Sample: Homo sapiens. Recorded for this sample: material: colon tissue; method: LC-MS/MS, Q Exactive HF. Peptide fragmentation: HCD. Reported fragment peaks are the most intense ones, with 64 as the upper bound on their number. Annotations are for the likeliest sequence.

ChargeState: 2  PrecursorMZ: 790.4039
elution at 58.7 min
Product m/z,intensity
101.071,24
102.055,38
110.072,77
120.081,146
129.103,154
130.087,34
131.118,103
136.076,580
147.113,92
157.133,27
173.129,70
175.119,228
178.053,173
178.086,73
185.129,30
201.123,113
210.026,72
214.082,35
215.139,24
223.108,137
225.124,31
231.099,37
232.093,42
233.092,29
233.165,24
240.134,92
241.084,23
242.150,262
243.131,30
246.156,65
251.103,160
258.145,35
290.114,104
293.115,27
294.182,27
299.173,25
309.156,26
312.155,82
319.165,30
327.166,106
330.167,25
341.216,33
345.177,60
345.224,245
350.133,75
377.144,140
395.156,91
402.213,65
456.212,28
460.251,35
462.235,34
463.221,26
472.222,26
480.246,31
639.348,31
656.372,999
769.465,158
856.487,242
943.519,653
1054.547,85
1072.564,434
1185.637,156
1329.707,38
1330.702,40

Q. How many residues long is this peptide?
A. 15 amino acid residues.

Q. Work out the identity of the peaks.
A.
mz,ion
175.119,y1 +R
246.156,y2 +A
345.224,y3 +V
460.251,y4 +D
656.372,y6 +PV
769.465,y7 +I
856.487,y8 +S
943.519,y9 +S
1072.564,y10 +E
1185.637,y11 +L
1329.707,y13 +GS
251.103,b2 +YS
395.156,b4 +GS
639.348,y6-NH3
1054.547,y10-H2O
233.092,b2-H2O
290.114,b3-H2O
377.144,b4-H2O
223.108,a2
173.129,internal-SL-CO
201.123,internal-SL
214.082,internal-SGS-H2O
232.093,internal-SGS
240.134,internal-GSL-H2O
258.145,internal-GSL
312.155,internal-PVD
330.167,internal-SLE
345.177,internal-SGSL
102.055,immonium E
136.076,immonium Y
1330.702,y13 iso1

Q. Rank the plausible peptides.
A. YSGSLESSIPVDVAR (99%)

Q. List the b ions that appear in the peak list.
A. b2 and b4.